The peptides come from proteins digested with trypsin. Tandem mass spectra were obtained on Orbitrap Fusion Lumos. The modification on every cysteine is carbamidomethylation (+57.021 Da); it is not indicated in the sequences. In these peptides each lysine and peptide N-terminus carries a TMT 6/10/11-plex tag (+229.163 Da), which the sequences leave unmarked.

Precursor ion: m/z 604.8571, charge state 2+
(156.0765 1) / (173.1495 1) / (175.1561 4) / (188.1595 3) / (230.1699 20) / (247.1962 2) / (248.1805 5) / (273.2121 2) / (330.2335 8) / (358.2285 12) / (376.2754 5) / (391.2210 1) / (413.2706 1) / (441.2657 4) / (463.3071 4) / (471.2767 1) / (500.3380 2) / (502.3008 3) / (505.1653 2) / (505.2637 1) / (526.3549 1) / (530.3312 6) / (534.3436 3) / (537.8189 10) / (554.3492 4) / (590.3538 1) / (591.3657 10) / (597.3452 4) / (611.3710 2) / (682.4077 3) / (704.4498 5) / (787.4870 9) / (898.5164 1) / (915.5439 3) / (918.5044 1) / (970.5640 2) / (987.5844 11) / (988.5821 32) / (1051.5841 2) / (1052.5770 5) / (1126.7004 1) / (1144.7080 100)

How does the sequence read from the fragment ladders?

The precursor appears at m/z 604.8571 with charge 2+; its neutral mass is 1207.700 Da.

Stepping through the y ions from the C-terminus, beginning from water plus a proton (19.018):
y1 376.2754: +357.2576 = K(+229.16)
y2 463.3071: +87.0317 = S
y3 534.3436: +71.0365 = A
y4 591.3657: +57.0221 = G
y5 704.4498: +113.0841 = L/I
From: last y ion; to: whole peptide (MH+); difference: 504.26 = a gap, perhaps M(+15.99) + Q, after taking off the terminal +229.16

We read the b series from the N-terminus, starting from a proton (1.007):
b1 358.2285: +357.2212 = Q with the terminal +229.16
b2 505.2637: +147.0352 = M(+15.99)

The peptide that matches is QM(+15.99)LGASK, with a calculated mass of 1207.700 Da. Telling L from I takes more than these masses.

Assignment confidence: 99%
Peaks accounted for: y(1) 376.2754, y(2) 463.3071, y(3) 534.3436, y(4) 591.3657, y(5) 704.4498, b(1) 358.2285, b(2) 505.2637, y(6)-CH4SO 787.4870, b(2)-CH4SO 441.2657, b(3)-CH4SO 554.3492, b(4)-CH4SO 611.3710, b(5)-CH4SO 682.4077, a(1) 330.2335, a(3) 590.3538, tag ion 230.1699